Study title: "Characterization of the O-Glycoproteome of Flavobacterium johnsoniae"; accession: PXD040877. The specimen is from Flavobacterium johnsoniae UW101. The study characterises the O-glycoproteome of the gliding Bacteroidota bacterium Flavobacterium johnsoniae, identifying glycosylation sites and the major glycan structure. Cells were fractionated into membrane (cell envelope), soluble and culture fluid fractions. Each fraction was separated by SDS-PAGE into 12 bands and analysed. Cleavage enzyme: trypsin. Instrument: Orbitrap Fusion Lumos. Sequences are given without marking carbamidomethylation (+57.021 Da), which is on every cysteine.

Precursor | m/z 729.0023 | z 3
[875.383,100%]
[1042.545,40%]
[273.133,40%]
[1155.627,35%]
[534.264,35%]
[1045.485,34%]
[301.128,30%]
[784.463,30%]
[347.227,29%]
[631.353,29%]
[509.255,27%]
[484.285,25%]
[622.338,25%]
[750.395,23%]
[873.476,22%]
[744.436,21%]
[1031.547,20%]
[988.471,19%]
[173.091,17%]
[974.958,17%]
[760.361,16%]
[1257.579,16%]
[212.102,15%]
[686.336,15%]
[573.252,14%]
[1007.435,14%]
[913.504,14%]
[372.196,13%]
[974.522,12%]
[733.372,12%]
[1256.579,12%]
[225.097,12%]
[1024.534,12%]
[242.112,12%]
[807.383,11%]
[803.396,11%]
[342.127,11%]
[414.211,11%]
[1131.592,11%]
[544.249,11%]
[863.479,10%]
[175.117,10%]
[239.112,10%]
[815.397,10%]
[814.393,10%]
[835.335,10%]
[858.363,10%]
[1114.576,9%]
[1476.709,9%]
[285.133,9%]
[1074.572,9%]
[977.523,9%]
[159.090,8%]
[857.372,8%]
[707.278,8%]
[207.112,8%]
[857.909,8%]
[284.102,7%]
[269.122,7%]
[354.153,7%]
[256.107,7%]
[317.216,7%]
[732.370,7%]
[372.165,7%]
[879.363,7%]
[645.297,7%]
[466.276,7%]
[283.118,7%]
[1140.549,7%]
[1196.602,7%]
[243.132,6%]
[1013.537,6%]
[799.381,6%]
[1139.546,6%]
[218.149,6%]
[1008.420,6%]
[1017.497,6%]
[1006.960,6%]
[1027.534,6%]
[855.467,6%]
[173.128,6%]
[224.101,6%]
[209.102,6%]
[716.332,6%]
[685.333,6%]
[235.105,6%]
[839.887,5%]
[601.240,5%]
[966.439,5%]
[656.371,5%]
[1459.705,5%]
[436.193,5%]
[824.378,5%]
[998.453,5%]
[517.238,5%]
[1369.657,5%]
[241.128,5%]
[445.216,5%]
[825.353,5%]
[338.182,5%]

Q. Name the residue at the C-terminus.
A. Lysine [K].

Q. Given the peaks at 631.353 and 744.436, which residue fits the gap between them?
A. Measured gap 113.083 versus residue mass 113.084: a match to leucine or isoleucine (L/I).

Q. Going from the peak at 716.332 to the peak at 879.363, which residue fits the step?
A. Gap 163.031: methionine (M) with dioxidation, residue mass 163.030.

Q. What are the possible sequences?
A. ATSFTHAM(+31.99)QM(+15.99)GTEIFHSLK 0.90

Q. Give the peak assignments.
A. {"347.227": "y3+", "484.285": "y4+", "631.353": "y5+", "744.436": "y6+", "873.476": "y7+", "974.522": "y8+", "1031.547": "y9+", "1006.960": "y17++", "173.091": "b2+", "645.297": "b6+", "716.332": "b7+", "879.363": "b8+", "466.276": "y4-H2O+", "855.467": "y7-H2O+", "1013.537": "y9-H2O+", "1114.576": "y10-CH4SO+", "1476.709": "y13-CH4SO+", "974.958": "y17-CH4SO++", "998.453": "y17-NH3++", "242.112": "b3-H2O+"}

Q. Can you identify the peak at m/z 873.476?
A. Identity of m/z 873.476: y7+ - the last 7 residues (EIFHSLK), charge 1+.

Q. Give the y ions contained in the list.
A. y3, y4, y5, y6, y7, y8, y9 and y17.